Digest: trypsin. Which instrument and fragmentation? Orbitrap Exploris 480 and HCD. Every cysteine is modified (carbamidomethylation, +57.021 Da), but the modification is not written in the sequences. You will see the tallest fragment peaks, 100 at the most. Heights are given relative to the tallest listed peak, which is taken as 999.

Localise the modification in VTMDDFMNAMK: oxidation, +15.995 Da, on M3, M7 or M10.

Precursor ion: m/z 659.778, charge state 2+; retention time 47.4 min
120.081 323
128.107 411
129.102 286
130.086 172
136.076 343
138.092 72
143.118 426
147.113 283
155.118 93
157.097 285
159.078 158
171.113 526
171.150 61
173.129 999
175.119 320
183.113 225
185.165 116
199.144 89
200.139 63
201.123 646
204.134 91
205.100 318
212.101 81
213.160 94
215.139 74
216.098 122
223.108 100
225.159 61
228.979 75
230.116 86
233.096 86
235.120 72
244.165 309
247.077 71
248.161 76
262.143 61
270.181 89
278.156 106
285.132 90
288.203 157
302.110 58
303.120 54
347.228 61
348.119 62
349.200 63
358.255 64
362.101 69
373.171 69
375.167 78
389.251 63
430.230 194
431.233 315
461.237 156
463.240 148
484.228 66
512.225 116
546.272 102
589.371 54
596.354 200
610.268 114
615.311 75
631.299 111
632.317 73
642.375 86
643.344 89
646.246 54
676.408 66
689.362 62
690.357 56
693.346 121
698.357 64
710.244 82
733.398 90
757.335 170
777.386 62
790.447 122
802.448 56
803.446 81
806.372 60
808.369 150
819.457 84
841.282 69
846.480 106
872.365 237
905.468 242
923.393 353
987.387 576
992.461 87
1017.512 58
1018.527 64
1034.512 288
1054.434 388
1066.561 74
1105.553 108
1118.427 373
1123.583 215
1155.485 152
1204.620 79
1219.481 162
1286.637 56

Judged by y2 at 278.156 and y4 at 463.240, the fit is to M7 and not to M10. Take y6 at 757.335, y7 at 872.365 and y8 at 987.387: this evidence fits M7 and not M3. The modification is assigned to M7: VTMDDFM(+15.99)NAMK.

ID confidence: 0.98
Fragment assignments:
120.081  immonium F
129.102  y1-H2O
130.086  y1-NH3
147.113  y1
173.129  a2
183.113  b2-H2O
201.123  b2
278.156  y2
362.101  internal MDD
463.240  y4
546.272  y5-CH4SO
610.268  y5
757.335  y6
808.369  y7-CH4SO
872.365  y7
923.393  y8-CH4SO
987.387  y8
1054.434  y9-CH4SO
1118.427  y9
1155.485  y10-CH4SO
1219.481  y10